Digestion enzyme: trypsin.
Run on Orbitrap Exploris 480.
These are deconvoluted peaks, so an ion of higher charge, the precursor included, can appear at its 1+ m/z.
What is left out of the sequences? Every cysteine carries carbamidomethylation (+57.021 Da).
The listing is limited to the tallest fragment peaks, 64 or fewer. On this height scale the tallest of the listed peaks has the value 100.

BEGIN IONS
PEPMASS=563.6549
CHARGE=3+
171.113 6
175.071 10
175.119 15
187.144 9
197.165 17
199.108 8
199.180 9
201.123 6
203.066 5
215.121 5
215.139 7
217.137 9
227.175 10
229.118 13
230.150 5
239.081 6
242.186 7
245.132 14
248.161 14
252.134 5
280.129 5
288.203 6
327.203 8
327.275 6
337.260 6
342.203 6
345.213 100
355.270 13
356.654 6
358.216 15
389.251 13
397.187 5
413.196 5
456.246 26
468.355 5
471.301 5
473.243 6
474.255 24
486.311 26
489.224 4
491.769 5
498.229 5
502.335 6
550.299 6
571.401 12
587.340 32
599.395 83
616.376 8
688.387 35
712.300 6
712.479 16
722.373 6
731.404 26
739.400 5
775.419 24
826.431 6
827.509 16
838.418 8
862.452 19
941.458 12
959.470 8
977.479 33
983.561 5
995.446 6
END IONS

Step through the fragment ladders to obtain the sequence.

Neutral mass 1687.943 Da (precursor m/z 563.6549, 3+).

y series, C-terminal residue first, counted from water plus a proton (19.018):
y2 248.161: +229.143 = a gap that fits K + T (order open)
y3 345.213: +97.052 = P
y4 474.255: +129.042 = E
y5 587.340: +113.085 = L/I
y6 688.387: +101.047 = T
y7 775.419: +87.032 = S
y8 862.452: +87.033 = S
y9 977.479: +115.027 = D
From the last y ion to the whole peptide (MH+): 711.47 = unidentified residues

b fragments, read from the N-terminus, starting with one proton (1.007):
b2 242.186: +241.179 = a gap that fits K + L/I (order open)
b3 355.270: +113.084 = L/I
b4 486.311: +131.041 = M
b5 599.395: +113.084 = L/I
b6 712.479: +113.084 = L/I
b7 827.509: +115.030 = D

These steps get as far as (241.179 Da)LMLLDSSTLEP(229.143 Da), leaving the gaps open. Read L as L or I.

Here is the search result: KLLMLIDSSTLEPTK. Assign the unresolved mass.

KL accounts for the 241.179 gap (calc. 241.179).
TK accounts for the 229.143 gap (calc. 229.143).
Whole peptide: calculated 1687.943 Da, measured 1687.943.

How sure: very high, 99%
Annotation: 171.113 int. PT-CO, 175.071 int. SS, 187.144 int. TL-CO, 199.108 int. PT, 199.180 int. LL-CO, 203.066 int. DS, 215.139 int. TL, 217.137 int. LM-CO, 227.175 int. LL, 229.118 y4-NH3²⁺, 230.150 y2-H2O, 242.186 b2, 245.132 int. LM, 248.161 y2, 327.203 y3-H2O, 327.275 a3, 337.260 b3-H2O, 342.203 int. LID, 345.213 y3, 355.270 b3, 358.216 int. LLM, 456.246 y4-H2O, 471.301 int. LLML, 473.243 int. MLID, 474.255 y4, 486.311 b4, 571.401 a5, 587.340 y5, 599.395 b5, 688.387 y6, 712.479 b6, 775.419 y7, 827.509 b7, 862.452 y8, 959.470 y9-H2O, 977.479 y9, 983.561 b9-H2O